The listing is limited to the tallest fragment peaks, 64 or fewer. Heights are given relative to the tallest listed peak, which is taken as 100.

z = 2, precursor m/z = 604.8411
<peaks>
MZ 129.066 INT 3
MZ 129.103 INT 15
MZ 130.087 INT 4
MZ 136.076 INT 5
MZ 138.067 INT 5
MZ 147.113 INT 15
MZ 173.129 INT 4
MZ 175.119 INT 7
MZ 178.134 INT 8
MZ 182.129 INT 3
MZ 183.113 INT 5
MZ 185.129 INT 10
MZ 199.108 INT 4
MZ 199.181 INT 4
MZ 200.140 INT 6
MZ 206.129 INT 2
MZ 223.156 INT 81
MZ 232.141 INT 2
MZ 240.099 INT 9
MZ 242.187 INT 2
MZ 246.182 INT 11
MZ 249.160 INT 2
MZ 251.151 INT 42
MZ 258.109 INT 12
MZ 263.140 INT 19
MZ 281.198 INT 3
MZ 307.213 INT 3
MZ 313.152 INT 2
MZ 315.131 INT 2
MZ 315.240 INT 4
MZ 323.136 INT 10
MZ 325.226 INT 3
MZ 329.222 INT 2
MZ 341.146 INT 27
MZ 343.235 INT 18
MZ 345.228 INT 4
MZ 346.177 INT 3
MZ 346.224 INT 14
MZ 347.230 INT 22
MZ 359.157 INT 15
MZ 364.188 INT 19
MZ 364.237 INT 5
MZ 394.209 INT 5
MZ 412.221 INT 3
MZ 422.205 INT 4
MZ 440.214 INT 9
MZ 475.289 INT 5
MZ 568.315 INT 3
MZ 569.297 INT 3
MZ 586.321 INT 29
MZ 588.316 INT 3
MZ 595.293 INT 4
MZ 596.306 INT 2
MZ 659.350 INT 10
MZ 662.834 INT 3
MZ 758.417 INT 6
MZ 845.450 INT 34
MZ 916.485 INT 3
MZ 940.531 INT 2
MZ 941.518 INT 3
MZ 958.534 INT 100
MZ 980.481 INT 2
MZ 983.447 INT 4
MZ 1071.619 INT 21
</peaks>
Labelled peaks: [(175.119, "y1"), (232.141, "y2"), (345.228, "y3"), (588.316, "y5"), (659.350, "y6"), (758.417, "y7"), (845.450, "y8"), (958.534, "y9"), (1071.619, "y10"), (251.151, "b2"), (364.237, "b3"), (940.531, "y9-H2O"), (346.224, "b3-H2O"), (223.156, "a2"), (315.131, "int ANE")]
First choice: HIISVANEIGR
Confidence: 99%
Elemental formula: C52H89N17O16
Theoretical neutral mass: 1207.6673 Da
Error: +0.3 ppm
Intensity explained: 48%
Cleavages seen: 9 of 10
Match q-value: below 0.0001
Species: Bombyx mori
Order taken from the database: N7-E8

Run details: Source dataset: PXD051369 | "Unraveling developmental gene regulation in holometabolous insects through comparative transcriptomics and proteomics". The specimen is from Bombyx mori. Proteins were proteolysed with trypsin. Instrument: Orbitrap Exploris 480; fragmentation: HCD.